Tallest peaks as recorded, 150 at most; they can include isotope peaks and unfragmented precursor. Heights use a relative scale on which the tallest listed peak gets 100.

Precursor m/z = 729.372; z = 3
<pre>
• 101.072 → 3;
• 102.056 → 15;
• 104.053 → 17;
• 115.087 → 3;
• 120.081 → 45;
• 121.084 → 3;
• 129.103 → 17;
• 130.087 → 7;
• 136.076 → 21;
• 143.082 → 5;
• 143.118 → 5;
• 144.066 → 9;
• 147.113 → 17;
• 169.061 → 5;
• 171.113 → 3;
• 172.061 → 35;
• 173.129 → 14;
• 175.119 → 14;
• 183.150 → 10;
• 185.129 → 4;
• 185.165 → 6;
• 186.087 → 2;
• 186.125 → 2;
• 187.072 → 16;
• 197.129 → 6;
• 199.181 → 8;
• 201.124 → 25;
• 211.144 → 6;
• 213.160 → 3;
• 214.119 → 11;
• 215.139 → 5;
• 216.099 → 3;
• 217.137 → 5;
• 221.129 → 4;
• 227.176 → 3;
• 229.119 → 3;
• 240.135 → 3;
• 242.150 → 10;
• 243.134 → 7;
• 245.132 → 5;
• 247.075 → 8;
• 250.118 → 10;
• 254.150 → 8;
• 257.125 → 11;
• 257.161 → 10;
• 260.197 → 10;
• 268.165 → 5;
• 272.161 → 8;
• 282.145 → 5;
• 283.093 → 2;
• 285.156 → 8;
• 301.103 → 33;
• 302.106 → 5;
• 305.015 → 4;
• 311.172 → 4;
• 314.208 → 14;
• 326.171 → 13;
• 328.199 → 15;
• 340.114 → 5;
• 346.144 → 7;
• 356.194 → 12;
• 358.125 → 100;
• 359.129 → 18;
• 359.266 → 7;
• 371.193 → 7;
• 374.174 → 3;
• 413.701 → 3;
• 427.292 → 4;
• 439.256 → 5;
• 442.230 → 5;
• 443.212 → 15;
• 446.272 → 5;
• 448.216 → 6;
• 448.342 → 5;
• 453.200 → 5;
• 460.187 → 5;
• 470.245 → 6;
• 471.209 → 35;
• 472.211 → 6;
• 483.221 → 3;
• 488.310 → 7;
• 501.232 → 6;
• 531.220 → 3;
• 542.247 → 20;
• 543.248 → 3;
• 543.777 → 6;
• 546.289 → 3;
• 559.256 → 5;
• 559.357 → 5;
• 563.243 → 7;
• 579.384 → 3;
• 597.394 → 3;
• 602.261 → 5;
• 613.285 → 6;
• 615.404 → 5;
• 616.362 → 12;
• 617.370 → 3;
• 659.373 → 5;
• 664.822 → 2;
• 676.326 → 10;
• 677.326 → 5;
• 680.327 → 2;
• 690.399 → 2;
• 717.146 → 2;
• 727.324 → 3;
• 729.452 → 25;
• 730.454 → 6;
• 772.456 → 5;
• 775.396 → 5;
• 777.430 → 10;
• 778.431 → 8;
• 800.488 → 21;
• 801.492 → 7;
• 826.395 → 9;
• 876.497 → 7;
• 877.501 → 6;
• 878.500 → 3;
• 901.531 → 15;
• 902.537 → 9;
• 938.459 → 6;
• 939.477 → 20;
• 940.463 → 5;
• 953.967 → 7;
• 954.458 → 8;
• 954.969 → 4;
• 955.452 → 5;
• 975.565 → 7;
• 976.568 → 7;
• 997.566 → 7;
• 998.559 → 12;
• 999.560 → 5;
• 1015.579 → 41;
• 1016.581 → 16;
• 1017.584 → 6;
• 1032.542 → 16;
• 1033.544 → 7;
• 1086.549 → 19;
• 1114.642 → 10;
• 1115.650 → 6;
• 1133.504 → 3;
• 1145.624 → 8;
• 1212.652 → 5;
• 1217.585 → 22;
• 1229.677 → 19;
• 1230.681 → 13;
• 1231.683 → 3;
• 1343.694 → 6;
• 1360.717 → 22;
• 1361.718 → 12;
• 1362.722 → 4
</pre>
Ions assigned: y1 (147.11), y2 (260.20), y3 (359.27), y4 (488.31), y5 (616.36), y7 (800.49), y8 (901.53), y9 (1015.58), y10 (1114.64), y11 (1229.68), y12 (1360.72), b1 (172.06), b2 (301.10), b3 (358.13), b4 (471.21), b5 (542.25), b6 (613.29), b8 (727.32), b9 (826.40), y1-H2O (129.10), y1-NH3 (130.09), y9-H2O (997.57), y9-NH3 (998.56), y11-NH3 (1212.65), y12-NH3 (1343.69), b2-H2O (283.09), b3-H2O (340.11), b4-H2O (453.20), a1 (144.07), a4 (443.21), internal AA-CO (115.09), internal AA (143.08), internal GI-CO (143.12), internal EG-H2O (169.06), internal GI (171.11), internal IA (185.13), internal VL-CO (185.17), internal AGG (186.09), internal VN-CO (186.13), internal EG (187.07), internal EV-CO (201.12), internal VL (213.16), internal VN (214.12), internal NT (216.10), internal EV (229.12), internal LQ (242.15), internal MD (247.08), internal AAGG (257.13), internal AGGV (285.16), internal VMD (346.14), internal LQE (371.19), internal ALQE (442.23), internal MDVN (460.19), imm Q (101.07), imm E (102.06), imm M (104.05), b2 13C (302.11), b3 13C (359.13), b4 13C (472.21), b5 13C (543.25), y5 13C (617.37), y7 13C (801.49), y8 13C (902.54), y9-NH3 13C (999.56), y9 13C (1016.58), y9 13C2 (1017.58), y10 13C (1115.65), y11 13C (1230.68), y11 13C2 (1231.68), y12 13C (1361.72), y12 13C2 (1362.72)
Candidate: [Acetyl]-EEGIAAGGVMDVNTALQEVLK (confident)
Mods: acetylation on the N-terminus; Molecular formula: C93H156N24O34S; Theoretical neutral mass: 2185.0936 Da; Cleavages seen: 18 of 20; Protein match: Small ribosomal subunit protein eS12 (RPS12, P25398); Position in protein: 3-23; Species: Homo sapiens; Precursor neutral mass: 2185.094 Da

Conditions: Sample from Homo sapiens. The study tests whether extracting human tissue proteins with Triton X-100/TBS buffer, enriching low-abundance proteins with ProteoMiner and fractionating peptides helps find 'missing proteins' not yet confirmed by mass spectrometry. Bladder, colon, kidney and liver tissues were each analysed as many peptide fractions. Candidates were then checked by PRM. Conditions of this sample: material: kidney tissue; method: LC-MS/MS, Q Exactive HF. Fragmentation used: HCD.